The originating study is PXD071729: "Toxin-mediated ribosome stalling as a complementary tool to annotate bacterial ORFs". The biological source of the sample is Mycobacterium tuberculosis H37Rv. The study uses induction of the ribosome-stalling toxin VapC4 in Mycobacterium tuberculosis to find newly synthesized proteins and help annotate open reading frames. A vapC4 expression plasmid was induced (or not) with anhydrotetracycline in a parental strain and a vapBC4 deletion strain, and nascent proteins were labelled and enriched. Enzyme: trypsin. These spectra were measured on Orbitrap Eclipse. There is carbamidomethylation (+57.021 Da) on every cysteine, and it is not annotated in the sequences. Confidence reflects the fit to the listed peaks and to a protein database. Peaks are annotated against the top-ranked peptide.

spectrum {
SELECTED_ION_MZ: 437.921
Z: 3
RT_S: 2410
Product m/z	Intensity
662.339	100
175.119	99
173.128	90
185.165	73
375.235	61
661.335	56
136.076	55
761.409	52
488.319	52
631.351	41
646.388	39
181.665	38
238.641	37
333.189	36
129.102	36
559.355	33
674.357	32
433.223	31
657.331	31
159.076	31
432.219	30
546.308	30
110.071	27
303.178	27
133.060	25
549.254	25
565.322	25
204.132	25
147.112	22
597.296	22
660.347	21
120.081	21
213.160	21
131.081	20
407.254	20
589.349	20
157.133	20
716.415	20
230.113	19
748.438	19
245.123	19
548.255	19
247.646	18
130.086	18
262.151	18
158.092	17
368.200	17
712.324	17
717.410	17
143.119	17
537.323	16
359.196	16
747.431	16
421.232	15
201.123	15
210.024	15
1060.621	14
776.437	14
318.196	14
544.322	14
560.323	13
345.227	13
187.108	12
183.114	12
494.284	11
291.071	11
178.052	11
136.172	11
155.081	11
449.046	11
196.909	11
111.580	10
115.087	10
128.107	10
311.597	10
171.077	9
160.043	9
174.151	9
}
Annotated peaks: 175.119 y1, 262.151 y2, 375.235 y3, 488.319 y4, 559.355 y5, 646.388 y6, 747.431 y7, 407.254 b3, 204.132 b3++, 494.284 b4, 247.646 b4++, 565.322 b5, 158.092 y1-NH3, 245.123 y2-NH3, 238.641 b4-H2O++, 368.200 b7-H2O++, 560.323 b11-H2O++, 537.323 a5, 110.071 Imm-H
Best hit: LRHSATSALLSR
Confidence: high, 99%
Other contenders: nothing close
Modifications: none; Chemical formula: C55H98N20O17; Share of listed intensity explained: 28%; Bond coverage: 9 of 11; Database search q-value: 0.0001; Source protein: UvrABC system protein B (uvrB, P9WFC7); Taxon: Mycobacterium tuberculosis; Precursor neutral mass: 1310.741 Da